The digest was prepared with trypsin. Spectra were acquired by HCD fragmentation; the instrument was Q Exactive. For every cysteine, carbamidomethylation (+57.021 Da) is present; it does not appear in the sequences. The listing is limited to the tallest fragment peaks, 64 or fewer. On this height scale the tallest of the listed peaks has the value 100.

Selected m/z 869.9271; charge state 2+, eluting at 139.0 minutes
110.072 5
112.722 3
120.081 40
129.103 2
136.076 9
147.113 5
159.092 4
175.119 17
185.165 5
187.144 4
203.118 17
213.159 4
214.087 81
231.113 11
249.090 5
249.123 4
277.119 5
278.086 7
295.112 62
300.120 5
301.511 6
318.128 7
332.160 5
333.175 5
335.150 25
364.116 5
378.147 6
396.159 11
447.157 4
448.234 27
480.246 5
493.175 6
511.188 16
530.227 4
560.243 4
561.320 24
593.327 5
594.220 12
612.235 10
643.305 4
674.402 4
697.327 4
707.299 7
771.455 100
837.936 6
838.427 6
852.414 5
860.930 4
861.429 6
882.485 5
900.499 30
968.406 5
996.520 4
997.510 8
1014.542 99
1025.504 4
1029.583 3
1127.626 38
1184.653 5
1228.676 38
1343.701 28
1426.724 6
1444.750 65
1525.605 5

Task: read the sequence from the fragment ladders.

From precursor m/z 869.9271 and charge 2+, the neutral mass comes to 1737.840 Da.

Here is the y series, read from the C-terminus and starting from water plus a proton (19.018):
y1 175.119: +156.101 = R
y2 335.150: +160.031 = C(+57.02)
y3 448.234: +113.084 = L/I
y4 561.320: +113.086 = L/I
y5 674.402: +113.082 = L/I
y6 771.455: +97.053 = P
y7 900.499: +129.044 = E
y8 1014.542: +114.043 = N
y9 1127.626: +113.084 = L/I
y10 1228.676: +101.050 = T
y11 1343.701: +115.025 = D
y12 1444.750: +101.049 = T
Going from the last y ion to the whole peptide (MH+): 294.10 = a gap that may be F + M(+15.99), or M + Y (this step gives no order)

b ladder as read from the N-terminus, with a proton (1.007) as the base:
b2 295.112: +294.105 = a gap that may be F + M(+15.99), or M + Y (this step gives no order)
b3 396.159: +101.047 = T
b4 511.188: +115.029 = D
b5 612.235: +101.047 = T
b(n) 968.406: +356.171 = a gap (residues unknown)

So far the sequence reads [gap 294.105]TDTLNEPLLLCR, with masses in place of the unread parts. I and L are not distinguished.

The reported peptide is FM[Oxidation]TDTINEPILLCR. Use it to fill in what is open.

The gap of 294.105 is FM[Oxidation], calculated 294.104.
The peptide's calculated mass is 1737.843 Da.

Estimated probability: 99%
Assigned peaks:
120.08	immonium F
175.12	y(1)
231.11	b(2)-CH4SO
249.09	int(M[Oxidation]T)
295.11	b(2)
300.12	int(TDT-H2O)
318.13	int(TDT)
332.16	b(3)-CH4SO
335.15	y(2)
364.12	int(M[Oxidation]TD)
378.15	b(3)-H2O
396.16	b(3)
448.23	y(3)
493.18	b(4)-H2O
511.19	b(4)
561.32	y(4)
594.22	b(5)-H2O
612.24	b(5)
674.40	y(5)
771.46	y(6)
837.94	precursor-CH4SO^2+
860.93	precursor-H2O^2+
861.43	precursor-H2O^2+ isotope
882.49	y(7)-H2O
900.50	y(7)
968.41	b(8)
997.51	y(8)-NH3
1014.54	y(8)
1127.63	y(9)
1228.68	y(10)
1343.70	y(11)
1444.75	y(12)